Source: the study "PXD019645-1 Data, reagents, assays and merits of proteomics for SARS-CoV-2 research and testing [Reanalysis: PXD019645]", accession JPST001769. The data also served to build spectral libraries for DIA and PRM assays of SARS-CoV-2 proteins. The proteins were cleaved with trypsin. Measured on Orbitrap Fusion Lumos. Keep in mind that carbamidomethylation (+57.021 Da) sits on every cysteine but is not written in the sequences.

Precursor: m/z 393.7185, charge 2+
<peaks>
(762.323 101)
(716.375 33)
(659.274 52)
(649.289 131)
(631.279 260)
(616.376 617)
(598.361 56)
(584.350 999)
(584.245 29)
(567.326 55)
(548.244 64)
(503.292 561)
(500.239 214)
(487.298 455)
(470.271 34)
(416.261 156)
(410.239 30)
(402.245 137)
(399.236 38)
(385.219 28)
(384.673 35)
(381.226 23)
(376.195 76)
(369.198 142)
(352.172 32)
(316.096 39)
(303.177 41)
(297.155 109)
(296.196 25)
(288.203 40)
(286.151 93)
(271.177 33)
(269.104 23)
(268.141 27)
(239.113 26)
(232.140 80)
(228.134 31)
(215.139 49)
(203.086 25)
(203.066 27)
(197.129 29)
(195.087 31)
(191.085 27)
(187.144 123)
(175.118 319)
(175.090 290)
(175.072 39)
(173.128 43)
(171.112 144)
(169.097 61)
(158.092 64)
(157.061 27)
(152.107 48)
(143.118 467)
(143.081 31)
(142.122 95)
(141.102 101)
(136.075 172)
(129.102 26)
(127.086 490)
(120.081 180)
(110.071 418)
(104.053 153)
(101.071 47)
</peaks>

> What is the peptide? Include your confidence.
AMPAQLR [98%]

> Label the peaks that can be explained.
y5 at 584.350, y4 at 487.298, y1 at 175.118, a2 at 175.090, y3 at 416.261, immonium M at 104.053, int. PAQ at 297.155, y1-NH3 at 158.092, y5-NH3 at 567.326, immonium Q at 101.071, y2 at 288.203, y3-NH3 at 399.236, y4-NH3 at 470.271, y2-NH3 at 271.177, int. PAQL at 410.239, b2 at 203.086

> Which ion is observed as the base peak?
You are looking at y5 at m/z 584.350, which corresponds to the last 5 residues (PAQLR), charge 1+.

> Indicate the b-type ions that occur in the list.
b2.

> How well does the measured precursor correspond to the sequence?
A theoretical m/z of 393.7182 puts the error at +0.8 ppm.